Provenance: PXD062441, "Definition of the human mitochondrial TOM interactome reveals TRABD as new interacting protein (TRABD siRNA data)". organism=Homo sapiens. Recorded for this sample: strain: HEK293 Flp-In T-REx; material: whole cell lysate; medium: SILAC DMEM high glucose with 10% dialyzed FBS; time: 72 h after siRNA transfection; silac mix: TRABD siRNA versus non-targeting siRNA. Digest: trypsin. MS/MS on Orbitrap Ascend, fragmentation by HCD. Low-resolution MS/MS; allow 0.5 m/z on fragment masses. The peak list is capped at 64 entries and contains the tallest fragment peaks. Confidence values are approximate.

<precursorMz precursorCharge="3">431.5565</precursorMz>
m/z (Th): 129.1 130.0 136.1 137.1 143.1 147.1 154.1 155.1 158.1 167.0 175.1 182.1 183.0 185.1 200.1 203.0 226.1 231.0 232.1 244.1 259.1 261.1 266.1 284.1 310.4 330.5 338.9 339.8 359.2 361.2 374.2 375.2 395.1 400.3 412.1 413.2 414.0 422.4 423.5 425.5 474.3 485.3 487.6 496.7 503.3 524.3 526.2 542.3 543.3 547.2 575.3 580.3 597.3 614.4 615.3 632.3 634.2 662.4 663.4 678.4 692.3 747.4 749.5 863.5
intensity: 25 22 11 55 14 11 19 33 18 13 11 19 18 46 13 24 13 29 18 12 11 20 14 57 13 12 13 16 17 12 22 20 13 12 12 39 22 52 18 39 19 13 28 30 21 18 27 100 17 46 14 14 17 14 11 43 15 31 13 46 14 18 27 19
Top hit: QATENAK(+8.01)EEVR(+10.01) (confident)
Chemical formula: C39[13C]12H87N11[15N]6O21
Species: Homo sapiens
Observed mass: 1291.648 Da
Stretches of unproven order: Q1-A2
Fragment ions: 182.1 [b2-18] | 185.1 [y1] | 200.1 [b2] | 284.1 [y2] | 339.8 [y5^2+] | 413.2 [y3] | 425.5 [p-18^3+] | 496.7 [y8^2+] | 526.2 [b5-18] | 542.3 [y4] | 543.3 [y4 M+1] | 547.2 [y9^2+] | 678.4 [y5] | 749.5 [y6] | 863.5 [y7]